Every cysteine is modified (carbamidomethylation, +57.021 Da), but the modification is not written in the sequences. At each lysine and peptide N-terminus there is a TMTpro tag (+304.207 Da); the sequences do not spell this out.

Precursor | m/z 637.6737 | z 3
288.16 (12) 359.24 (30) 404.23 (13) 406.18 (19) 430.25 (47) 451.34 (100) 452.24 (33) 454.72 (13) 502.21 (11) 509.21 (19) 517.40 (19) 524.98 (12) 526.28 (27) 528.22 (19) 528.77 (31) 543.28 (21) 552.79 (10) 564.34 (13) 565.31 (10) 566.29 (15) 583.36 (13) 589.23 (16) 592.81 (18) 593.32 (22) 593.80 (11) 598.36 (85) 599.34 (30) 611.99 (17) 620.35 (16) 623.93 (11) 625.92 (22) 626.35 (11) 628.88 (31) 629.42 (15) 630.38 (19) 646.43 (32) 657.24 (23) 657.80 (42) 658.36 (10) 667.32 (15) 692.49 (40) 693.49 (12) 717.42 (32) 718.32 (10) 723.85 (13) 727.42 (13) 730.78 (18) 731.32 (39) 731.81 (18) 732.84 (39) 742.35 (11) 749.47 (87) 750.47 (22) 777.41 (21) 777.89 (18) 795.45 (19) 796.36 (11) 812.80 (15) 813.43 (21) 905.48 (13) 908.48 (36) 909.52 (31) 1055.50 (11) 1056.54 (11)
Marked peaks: y(1) +K at 451.34, y(2) +F at 598.36, y(3) +E at 727.42, y(5)^2+ +FE at 502.21, b(4) at 795.45, b(5) +I at 908.48, b(5)^2+ at 454.72, b(6) +F at 1055.50, b(6)^2+ at 528.22, b(7)^2+ +E at 592.81, b(8)^2+ +E at 657.80, b(9)^2+ +F at 731.32, b(4)-18 at 777.41, y(2) isotope at 599.34, b(4) isotope at 796.36
Peptide call: M[Oxidation]DEVIFEEFK (99%)
Formula: C75[13C]14H137N13[15N]4O26S
Intensity explained: 31%
Bonds covered: 6 of 9
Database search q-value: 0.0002
Protein's organism: Streptomyces formicae

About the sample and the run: Species sampled: Streptomyces formicae. Recorded for this sample: material: whole-cell biomass; medium: SFM agar; time: 5 days growth. Enzymatic digestion was performed using trypsin. Data were collected with CID fragmentation on Orbitrap Eclipse. The fragment scans are low resolution (about ±0.5 m/z).